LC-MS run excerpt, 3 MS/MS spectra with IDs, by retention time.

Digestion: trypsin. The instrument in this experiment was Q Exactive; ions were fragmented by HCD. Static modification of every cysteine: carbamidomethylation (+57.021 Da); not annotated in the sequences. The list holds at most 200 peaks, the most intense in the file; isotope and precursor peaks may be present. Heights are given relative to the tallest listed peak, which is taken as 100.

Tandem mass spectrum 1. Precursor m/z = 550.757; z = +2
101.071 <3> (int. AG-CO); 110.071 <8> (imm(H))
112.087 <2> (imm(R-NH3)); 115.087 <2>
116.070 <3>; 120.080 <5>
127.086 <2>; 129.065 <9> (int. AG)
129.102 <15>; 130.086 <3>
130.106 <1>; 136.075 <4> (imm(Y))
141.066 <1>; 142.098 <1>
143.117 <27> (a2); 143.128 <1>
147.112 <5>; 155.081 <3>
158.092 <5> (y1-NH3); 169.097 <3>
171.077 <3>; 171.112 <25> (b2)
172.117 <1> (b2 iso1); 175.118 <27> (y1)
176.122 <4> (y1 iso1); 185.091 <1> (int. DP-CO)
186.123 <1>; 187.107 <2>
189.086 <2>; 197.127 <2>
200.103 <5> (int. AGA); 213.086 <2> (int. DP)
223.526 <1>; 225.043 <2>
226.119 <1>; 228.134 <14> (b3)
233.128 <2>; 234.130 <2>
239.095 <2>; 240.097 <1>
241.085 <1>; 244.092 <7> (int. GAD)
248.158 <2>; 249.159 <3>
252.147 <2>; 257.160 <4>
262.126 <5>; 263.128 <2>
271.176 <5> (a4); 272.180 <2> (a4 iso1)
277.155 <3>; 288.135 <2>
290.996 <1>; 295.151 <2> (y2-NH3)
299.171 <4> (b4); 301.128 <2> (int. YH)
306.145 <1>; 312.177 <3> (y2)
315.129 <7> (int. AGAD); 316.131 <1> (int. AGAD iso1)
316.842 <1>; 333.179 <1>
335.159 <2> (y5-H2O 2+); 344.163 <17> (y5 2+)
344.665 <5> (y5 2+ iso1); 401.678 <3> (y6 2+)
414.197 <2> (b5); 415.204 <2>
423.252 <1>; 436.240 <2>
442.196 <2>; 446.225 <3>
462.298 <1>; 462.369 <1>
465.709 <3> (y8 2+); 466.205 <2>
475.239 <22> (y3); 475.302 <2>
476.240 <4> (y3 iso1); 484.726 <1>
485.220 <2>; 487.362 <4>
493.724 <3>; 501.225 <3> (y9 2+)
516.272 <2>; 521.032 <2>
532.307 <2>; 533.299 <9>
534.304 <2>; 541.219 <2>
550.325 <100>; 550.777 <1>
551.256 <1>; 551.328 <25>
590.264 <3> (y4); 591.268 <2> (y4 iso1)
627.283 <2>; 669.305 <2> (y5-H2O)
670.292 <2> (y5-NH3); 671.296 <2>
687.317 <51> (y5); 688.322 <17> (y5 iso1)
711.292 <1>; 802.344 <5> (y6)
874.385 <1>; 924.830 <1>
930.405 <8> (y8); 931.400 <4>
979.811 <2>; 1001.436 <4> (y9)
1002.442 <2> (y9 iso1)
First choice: VAGADPDYHR (prob. 99%)
Matched intensity: 53%
Bonds covered: 9 of 9
Observed mass: 1099.499 Da

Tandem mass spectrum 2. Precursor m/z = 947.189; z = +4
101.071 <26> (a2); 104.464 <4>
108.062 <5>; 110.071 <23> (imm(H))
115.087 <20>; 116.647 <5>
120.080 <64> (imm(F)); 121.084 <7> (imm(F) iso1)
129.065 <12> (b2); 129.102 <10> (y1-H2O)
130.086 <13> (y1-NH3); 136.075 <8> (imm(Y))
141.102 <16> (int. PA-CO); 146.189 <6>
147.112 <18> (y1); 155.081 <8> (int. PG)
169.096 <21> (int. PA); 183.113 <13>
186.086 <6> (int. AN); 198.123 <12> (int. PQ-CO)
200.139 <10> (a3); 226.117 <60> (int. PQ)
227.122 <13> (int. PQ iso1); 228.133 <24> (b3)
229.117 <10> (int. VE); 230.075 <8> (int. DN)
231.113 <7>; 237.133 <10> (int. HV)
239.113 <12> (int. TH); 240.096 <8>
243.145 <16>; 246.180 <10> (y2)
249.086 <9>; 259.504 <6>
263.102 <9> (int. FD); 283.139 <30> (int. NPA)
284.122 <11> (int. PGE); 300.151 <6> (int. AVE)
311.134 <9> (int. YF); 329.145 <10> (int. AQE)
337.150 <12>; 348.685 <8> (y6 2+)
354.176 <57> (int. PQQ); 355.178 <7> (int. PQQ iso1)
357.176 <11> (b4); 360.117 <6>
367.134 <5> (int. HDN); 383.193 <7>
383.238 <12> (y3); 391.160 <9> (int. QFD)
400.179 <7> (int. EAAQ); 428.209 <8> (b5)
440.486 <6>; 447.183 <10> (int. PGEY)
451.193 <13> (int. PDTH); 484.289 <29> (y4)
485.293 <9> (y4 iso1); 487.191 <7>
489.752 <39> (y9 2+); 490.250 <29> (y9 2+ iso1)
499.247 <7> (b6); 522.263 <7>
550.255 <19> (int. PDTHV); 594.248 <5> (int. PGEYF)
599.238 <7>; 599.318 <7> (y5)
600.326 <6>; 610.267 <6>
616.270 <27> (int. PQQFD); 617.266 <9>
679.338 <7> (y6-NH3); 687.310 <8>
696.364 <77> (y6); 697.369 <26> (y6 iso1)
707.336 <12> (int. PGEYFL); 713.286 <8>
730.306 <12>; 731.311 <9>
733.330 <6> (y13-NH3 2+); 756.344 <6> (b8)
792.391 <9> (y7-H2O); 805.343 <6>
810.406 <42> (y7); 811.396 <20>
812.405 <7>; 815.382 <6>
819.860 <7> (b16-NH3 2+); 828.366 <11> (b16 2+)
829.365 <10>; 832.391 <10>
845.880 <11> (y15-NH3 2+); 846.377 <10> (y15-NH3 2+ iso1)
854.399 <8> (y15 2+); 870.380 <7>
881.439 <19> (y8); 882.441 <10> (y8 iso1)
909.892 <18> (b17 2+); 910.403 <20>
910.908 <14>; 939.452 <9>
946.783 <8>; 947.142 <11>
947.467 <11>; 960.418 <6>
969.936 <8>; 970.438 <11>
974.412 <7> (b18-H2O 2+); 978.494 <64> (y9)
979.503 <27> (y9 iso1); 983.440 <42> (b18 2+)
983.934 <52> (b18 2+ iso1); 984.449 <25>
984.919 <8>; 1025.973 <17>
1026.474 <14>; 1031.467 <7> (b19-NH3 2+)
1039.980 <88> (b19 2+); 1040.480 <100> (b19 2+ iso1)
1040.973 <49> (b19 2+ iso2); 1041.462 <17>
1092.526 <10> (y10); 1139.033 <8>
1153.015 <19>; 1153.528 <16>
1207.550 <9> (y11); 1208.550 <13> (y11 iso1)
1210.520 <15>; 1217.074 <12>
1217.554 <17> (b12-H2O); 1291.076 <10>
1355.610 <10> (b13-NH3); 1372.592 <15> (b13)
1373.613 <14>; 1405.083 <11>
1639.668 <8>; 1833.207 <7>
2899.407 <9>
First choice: GAVEAAQEIHDNHPGEYFLPQQFDNPANPDTHVK (prob. 99%)
Matched intensity: 73%
Bonds covered: 22 of 33
Observed mass: 3784.727 Da

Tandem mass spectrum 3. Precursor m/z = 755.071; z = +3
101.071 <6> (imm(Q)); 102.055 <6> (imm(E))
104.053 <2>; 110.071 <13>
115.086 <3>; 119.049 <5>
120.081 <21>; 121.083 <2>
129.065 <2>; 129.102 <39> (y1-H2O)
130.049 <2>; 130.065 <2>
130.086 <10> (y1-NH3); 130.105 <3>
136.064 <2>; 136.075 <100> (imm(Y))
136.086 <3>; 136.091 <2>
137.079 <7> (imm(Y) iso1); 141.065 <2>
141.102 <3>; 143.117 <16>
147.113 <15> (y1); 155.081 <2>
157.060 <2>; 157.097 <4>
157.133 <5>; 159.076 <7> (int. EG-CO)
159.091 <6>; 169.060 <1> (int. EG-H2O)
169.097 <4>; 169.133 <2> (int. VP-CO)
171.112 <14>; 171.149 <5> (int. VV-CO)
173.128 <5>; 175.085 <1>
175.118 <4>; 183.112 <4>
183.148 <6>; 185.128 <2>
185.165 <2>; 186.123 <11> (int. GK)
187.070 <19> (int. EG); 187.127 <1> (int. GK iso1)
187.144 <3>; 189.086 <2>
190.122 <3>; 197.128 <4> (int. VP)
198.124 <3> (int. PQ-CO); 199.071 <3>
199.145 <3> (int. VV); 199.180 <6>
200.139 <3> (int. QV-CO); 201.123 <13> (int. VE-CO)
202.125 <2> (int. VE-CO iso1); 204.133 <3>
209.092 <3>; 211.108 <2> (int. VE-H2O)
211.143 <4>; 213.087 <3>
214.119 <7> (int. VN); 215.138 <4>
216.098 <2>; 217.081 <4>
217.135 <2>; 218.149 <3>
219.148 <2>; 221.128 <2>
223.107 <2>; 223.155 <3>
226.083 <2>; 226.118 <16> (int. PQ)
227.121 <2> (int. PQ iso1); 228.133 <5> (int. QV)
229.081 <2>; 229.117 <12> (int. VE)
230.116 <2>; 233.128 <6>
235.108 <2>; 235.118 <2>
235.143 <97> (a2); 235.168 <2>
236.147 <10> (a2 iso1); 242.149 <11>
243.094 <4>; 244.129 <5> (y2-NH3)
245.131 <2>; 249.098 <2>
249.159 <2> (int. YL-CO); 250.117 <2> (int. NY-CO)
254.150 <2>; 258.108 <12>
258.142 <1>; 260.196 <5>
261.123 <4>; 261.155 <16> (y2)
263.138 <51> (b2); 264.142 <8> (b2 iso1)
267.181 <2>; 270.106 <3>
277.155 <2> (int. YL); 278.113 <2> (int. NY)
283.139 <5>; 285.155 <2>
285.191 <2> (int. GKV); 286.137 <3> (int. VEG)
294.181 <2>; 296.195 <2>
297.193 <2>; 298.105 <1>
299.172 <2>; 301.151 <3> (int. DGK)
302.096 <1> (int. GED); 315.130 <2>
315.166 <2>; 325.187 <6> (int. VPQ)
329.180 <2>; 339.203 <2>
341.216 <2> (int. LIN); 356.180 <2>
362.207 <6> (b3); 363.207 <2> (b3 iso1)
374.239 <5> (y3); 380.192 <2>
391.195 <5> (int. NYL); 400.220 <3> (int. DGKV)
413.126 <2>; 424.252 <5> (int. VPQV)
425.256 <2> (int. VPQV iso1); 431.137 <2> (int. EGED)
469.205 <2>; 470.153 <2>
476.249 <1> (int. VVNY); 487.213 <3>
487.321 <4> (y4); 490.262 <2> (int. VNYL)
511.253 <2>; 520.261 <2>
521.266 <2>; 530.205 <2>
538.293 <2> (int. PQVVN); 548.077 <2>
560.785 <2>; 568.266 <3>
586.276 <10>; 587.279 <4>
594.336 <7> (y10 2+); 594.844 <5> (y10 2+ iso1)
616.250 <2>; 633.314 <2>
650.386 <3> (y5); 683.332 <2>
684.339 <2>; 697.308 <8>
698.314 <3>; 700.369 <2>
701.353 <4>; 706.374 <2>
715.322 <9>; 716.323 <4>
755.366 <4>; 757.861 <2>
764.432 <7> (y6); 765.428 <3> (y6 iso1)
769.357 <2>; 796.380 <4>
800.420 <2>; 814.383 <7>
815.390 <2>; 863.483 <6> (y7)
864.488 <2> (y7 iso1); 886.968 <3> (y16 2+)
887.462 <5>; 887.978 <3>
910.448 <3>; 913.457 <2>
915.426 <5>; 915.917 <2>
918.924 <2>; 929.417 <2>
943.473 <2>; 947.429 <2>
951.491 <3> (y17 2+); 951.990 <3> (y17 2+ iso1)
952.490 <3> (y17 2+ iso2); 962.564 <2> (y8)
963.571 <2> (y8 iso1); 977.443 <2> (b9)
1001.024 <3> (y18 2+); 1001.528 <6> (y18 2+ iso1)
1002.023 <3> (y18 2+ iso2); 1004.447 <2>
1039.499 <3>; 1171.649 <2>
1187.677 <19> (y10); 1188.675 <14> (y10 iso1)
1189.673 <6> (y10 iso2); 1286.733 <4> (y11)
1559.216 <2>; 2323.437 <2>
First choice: YVVEGEDGKVPQVVNYLINK (prob. 99%)
Matched intensity: 61%
Bonds covered: 13 of 19
Observed mass: 2262.191 Da